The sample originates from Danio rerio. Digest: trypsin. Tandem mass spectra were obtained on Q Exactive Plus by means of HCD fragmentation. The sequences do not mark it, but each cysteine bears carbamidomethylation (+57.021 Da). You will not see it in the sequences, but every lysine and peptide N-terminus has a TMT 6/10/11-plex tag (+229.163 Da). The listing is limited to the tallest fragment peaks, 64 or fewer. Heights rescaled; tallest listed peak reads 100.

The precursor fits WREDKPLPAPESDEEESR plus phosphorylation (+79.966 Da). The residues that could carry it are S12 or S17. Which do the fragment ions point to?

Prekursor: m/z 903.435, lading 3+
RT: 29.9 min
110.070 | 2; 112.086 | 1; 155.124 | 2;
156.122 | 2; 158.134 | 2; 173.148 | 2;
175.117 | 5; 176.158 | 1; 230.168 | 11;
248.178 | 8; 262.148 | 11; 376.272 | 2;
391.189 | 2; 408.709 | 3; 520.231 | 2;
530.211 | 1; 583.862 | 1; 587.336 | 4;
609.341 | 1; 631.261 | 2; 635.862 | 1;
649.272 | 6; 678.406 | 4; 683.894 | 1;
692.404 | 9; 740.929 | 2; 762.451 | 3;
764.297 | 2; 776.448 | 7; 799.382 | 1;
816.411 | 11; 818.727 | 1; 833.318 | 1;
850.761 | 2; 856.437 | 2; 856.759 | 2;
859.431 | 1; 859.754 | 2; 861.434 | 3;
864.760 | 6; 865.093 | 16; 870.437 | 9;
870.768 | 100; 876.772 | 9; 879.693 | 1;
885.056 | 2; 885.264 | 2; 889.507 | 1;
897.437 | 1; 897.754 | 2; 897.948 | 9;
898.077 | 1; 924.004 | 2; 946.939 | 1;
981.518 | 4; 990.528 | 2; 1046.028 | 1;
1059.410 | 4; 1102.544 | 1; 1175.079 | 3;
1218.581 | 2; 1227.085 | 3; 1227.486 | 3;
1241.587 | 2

WREDKPLPAPES(ph)DEEESR, modified at S12. It is S12, and not S17, that fits y2+ at 262.148, y3+ at 391.189 and y5+ at 649.272.

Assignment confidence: 99%
Assignments:
870.768  precursor-H3PO4+++
816.411  b4+
262.148  y2+
230.168  tag ion
897.948  y14-H3PO4++
692.404  b7++
776.448  b9++
649.272  y5+
175.117  y1+
587.336  b5++
1059.410  y9-H3PO4+
981.518  b13-H3PO4++
408.709  b4++
1175.079  b16-H3PO4++
391.189  y3+
520.231  y4+
764.297  y6+
897.754  precursor-NH3+++
740.929  b8++
631.261  y5-H2O+
924.004  b12-H3PO4++
946.939  y14++
799.382  b4-NH3+
635.862  b6++
833.318  y7-H3PO4+
1046.028  b14-H3PO4++
530.211  y9-H3PO4++
112.086  imm(R-NH3)
683.894  b7-NH3++